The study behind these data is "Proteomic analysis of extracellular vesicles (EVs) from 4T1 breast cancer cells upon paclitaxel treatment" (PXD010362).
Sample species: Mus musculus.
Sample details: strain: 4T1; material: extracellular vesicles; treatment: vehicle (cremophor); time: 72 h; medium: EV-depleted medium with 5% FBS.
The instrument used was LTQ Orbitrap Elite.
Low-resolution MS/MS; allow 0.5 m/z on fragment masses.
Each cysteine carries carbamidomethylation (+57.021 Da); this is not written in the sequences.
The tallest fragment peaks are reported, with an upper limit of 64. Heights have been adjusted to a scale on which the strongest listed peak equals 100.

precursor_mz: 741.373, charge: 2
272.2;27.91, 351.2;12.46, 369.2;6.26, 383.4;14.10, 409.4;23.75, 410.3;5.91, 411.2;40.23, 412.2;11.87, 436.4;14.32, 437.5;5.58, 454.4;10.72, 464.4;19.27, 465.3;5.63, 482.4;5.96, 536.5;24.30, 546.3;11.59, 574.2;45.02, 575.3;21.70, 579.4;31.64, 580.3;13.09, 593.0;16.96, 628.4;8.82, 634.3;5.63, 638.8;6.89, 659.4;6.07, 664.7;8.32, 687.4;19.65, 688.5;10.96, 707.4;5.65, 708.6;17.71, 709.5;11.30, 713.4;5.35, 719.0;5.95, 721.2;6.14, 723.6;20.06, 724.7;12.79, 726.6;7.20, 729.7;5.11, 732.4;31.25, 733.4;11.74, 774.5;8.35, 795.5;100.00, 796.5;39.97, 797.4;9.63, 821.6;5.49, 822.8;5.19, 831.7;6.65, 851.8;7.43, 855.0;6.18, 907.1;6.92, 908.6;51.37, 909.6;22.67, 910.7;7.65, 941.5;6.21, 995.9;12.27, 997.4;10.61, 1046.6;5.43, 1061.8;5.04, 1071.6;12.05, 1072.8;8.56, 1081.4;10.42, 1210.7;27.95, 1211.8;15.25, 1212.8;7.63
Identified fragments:
- y2, 272.2
- y3, 409.4
- y5, 579.4
- y6, 708.6
- y7, 795.5
- y8, 908.6
- y9, 1071.6
- y9++, 536.5
- y10++, 593.0
- b4, 411.2
- b5, 574.2
- b6, 687.4
- b7, 774.5
- b11, 1210.7
- a5, 546.3
- a6, 659.4
- precursor-H2O++, 732.4
- y3 isotope, 410.3
- b4 isotope, 412.2
- b5 isotope, 575.3
- y5 isotope, 580.3
- b6 isotope, 688.5
- y7 isotope, 796.5
- y8 isotope, 909.6
- y9 isotope, 1072.8
- b11 isotope, 1211.8
Leading candidate: [Ammonia-loss]-QADLYISEGLHPR 0.99
Modified residues: ammonia loss on the N-terminus
Explained intensity: 66%
Bond coverage: 8 of 12
Measured neutral mass: 1480.731 Da
Order not fixed by the main ion series: Q1-D3, G9-L10, P12-R13